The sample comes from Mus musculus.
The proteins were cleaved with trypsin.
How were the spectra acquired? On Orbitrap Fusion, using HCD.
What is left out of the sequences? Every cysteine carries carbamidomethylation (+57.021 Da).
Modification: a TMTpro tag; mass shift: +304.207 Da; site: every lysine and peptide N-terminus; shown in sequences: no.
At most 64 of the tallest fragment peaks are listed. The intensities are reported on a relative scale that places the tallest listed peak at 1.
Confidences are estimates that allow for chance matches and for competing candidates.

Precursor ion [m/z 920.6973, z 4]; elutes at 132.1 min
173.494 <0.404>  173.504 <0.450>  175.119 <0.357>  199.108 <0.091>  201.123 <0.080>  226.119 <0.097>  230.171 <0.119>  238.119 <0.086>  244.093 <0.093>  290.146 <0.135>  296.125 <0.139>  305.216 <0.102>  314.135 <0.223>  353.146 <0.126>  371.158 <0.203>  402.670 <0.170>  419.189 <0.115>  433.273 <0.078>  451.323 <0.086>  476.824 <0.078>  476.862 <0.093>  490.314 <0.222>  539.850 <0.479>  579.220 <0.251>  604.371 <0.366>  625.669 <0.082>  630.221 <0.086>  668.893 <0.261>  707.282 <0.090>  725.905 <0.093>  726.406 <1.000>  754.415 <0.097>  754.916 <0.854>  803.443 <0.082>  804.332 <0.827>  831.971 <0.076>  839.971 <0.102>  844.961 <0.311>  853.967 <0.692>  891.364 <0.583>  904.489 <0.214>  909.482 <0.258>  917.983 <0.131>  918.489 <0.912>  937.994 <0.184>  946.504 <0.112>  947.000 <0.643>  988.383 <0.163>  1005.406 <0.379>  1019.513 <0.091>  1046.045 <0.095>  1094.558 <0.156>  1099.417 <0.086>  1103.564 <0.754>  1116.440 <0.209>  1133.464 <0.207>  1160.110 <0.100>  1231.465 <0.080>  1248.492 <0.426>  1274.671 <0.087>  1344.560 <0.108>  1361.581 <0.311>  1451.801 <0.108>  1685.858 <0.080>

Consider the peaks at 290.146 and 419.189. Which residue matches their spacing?
Delta = 129.043; match: glutamate (E) (residue mass 129.043).

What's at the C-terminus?
Arginine, written R.

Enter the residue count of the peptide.
Length: 27 residues.

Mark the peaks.
y1	175.119
y2	290.146
y3	419.189
y4	579.220
y5	707.282
y6	804.332
y6++	402.670
y7	891.364
y8	1005.406
y9	1133.464
y10	1248.492
y11	1361.581
b1	433.273
b3++	490.314
b4++	539.850
b5++	604.371
b6++	668.893
b7	1451.801
b7++	726.406
b8++	754.916
b9++	803.443
b10++	853.967
b11++	918.489
b12++	947.000
b14++	1046.045
b15++	1103.564
b16++	1160.110
y8-NH3	988.383
y9-NH3	1116.440
y10-NH3	1231.465
y11-NH3	1344.560
b10-H2O++	844.961
b11-H2O++	909.482
b12-H2O++	937.994
b15-H2O++	1094.558
int(PT)	199.108
int(PQ)	226.119
int(DQ)	244.093
int(PTD-H2O)	296.125
int(PTD)	314.135
int(DGPT)	371.158
int(PQCED)	630.221
whole tag	305.216

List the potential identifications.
{"QNKVEEDGPTEGPTDILDQNSPQCEDR": "confident, 99%"}